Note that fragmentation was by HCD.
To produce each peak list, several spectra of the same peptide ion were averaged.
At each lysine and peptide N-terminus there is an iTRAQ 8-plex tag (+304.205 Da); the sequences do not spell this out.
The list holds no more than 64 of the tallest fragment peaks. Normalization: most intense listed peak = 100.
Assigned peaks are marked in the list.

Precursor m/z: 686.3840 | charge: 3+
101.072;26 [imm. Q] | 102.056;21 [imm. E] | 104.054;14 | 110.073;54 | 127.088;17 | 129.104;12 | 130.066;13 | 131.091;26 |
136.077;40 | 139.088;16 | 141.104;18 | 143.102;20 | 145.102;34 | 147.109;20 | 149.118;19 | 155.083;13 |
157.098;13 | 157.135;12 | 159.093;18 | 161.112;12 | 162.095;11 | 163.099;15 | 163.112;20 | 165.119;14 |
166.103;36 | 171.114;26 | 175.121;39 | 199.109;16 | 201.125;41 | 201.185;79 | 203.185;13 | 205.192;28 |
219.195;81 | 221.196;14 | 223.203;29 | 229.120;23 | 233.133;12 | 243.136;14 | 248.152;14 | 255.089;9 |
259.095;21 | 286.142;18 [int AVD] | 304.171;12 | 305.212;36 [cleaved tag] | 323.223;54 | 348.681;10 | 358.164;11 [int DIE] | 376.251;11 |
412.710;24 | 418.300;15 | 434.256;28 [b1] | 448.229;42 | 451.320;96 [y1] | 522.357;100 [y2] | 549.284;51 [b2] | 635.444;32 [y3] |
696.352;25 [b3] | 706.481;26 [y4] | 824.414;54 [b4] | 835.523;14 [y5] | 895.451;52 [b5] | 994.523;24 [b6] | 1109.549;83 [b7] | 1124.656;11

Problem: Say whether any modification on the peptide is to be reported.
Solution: No modifications to list.

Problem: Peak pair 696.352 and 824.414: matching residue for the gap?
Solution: Measured gap 128.062 versus residue mass 128.059: a match to glutamine (Q).

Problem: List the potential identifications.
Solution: EDFQAVDIEAIAK
Confidence in the match: firm, 99%
Not ruled out: none in contention

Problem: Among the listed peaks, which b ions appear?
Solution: b1, b2, b3, b4, b5, b6 and b7.